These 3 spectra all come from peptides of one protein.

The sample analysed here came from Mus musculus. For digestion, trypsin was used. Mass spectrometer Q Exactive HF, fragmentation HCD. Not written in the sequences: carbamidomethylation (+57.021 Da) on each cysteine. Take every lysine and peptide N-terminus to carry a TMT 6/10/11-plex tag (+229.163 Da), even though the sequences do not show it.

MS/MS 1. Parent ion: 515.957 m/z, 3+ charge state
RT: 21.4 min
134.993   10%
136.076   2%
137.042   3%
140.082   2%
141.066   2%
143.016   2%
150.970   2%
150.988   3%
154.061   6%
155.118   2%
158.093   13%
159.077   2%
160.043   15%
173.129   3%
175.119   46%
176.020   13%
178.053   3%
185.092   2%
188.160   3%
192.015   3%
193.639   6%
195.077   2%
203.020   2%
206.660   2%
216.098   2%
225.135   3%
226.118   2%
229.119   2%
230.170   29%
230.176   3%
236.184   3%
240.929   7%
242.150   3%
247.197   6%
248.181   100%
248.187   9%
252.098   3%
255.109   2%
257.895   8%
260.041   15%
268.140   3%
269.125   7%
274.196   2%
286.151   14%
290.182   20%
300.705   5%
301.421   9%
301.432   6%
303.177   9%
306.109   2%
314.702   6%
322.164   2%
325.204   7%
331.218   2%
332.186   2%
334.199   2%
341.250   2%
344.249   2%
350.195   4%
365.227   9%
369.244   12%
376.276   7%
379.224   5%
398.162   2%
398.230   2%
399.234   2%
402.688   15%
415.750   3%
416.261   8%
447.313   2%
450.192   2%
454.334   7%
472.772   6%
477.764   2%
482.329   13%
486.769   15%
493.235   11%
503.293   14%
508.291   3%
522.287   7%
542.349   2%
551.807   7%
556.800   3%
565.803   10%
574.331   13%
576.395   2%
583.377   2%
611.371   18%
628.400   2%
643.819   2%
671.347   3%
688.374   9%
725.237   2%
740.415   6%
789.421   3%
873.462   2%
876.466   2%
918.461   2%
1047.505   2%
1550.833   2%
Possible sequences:
#1 RLEETNASIQR	0.99
Labelled peaks:
y1 175.119
cleaved tag 230.170
b3-NH3 611.371
b6++ 486.769
y4 503.293
y2-NH3 286.151
y5 574.331
b2-NH3 482.329
y1-NH3 158.093
b8++ 565.803
y2 303.177
y6 688.374
y3 416.261
b7++ 522.287
b4-NH3 740.415
b1++ 193.639
b3++ 314.702
b4++ 379.224
y7 789.421
b8-H2O++ 556.800
y6-NH3 671.347
y9 1047.505
b6-H2O++ 477.764
y3-NH3 399.234
b3 628.400
y8 918.461

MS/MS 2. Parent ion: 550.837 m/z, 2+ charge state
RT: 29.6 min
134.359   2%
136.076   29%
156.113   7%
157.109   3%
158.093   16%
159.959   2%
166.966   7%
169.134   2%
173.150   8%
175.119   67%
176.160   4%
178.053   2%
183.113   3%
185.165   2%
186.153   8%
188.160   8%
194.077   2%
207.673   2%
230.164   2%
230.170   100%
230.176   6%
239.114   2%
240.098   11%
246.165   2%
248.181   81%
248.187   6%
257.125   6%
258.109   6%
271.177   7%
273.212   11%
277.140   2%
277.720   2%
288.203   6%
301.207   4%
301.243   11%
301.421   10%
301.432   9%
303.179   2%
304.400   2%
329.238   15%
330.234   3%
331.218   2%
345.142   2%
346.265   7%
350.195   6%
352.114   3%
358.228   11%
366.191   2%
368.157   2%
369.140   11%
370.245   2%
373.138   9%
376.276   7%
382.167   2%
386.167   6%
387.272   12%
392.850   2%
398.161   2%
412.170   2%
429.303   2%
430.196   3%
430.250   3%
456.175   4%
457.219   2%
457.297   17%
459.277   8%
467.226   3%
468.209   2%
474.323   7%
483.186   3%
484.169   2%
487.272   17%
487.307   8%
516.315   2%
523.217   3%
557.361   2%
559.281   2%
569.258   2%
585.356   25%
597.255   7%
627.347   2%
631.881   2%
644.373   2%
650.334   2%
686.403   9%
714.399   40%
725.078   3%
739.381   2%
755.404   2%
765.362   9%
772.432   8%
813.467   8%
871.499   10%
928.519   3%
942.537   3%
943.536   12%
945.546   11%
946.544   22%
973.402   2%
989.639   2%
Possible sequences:
#1 VQQEVLR	0.99
Labelled peaks:
cleaved tag 230.170
y1 175.119
b4 714.399
b3 585.356
b2 457.297
y1-NH3 158.093
b1 329.238
y3 387.272
a1 301.243
a4 686.403
y6 772.432
b5 813.467
y2-NH3 271.177
y2 288.203
QQE internal 386.167
y1-H2O 157.109
y5 644.373
a3 557.361
y6-NH3 755.404
QQE-H2O internal 368.157
y5-NH3 627.347
y4 516.315
y3-NH3 370.245
a2 429.303

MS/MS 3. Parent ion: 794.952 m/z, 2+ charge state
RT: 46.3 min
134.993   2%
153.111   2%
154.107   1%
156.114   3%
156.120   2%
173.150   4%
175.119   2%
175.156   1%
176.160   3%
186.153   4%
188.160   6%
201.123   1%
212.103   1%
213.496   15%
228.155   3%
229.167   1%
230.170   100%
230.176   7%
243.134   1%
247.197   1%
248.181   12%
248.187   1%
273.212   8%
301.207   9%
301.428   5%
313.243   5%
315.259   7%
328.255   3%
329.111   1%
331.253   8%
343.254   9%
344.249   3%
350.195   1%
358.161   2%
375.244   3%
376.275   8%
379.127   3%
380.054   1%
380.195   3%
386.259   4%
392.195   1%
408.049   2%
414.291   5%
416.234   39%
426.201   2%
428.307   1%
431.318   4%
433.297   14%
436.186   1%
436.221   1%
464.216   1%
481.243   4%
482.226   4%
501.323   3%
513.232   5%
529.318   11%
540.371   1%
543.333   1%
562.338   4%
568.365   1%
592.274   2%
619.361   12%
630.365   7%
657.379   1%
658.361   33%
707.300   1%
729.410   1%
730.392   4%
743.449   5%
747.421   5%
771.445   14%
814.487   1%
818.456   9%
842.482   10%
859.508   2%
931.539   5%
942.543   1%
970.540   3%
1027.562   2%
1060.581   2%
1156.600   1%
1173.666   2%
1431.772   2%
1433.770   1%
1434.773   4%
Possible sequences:
#1 ADLELAQGEGK	0.99
Labelled peaks:
cleaved tag 230.170
b2 416.234
b4 658.361
b5 771.445
y2 433.297
y4 619.361
b3 529.318
b6 842.482
b1 301.207
y6 818.456
y1 376.275
a1 273.212
a4 630.365
y5 747.421
a5 743.449
y7 931.539
y3 562.338
y5-NH3 730.392
b7 970.540
a3 501.323
b8 1027.562
y8 1060.581
y9 1173.666
DLE internal 358.161
b9 1156.600
y5-H2O 729.410
a7 942.543
a6 814.487

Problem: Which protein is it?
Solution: Pericentrin (Pcnt, P48725).